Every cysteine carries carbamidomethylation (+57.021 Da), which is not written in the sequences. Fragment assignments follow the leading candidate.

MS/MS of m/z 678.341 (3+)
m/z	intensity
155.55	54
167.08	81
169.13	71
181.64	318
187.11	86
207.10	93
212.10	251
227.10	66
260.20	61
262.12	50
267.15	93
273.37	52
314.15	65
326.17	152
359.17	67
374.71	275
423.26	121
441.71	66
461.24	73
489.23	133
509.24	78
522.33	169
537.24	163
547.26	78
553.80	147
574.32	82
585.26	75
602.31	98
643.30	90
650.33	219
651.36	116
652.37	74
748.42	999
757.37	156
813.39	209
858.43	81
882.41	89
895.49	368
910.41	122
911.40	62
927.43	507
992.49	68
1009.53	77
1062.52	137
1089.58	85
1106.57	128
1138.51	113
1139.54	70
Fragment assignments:
mz,ion
260.20,y2 +LK
423.26,y3 +Y
522.33,y4 +V
651.36,y5 +E
748.42,y6 +P
374.71,y6(2+)
895.49,y7 +F
1009.53,y8 +N
1106.57,y9 +P
553.80,y9(2+)
537.24,b5
650.33,b6 +L
813.39,b7 +Y
927.43,b8 +N
1138.51,b10 +PN
643.30,b11(2+) +F
992.49,y8-NH3
1089.58,y9-NH3
602.31,y10-NH3(2+)
910.41,b8-NH3
509.24,a5
212.10,internal-NP
227.10,internal-PE
326.17,internal-PEV
359.17,internal-PNF
489.23,internal-PEVY
585.26,internal-PNFPE
Matches:
1. ADVNHLYNPNFPEVYLK (99%)
Modifications: none
Chemical formula: C95H137N23O27
Calculated mass: 2032.0054 Da
Share of listed intensity explained: 72%
Backbone bonds with an ion: 11 of 16
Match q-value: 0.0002
Protein match: Vacuolar aminopeptidase 1 (APE1, P14904)
Peptide ends: one end was not made by the enzyme
Residues whose order the peaks leave open: A1-H5, L16-K17

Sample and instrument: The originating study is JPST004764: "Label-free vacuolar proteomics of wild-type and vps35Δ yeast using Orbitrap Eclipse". The sample analysed here came from Saccharomyces cerevisiae. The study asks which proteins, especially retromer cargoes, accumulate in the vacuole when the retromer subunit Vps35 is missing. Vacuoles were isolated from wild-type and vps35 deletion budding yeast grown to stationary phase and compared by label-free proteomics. Experimental condition: strain: BY4741; material: isolated vacuoles; genotype: wild type; time: stationary phase. Proteins were cut into peptides with trypsin. Instrument: Orbitrap Eclipse (fragmentation by HCD).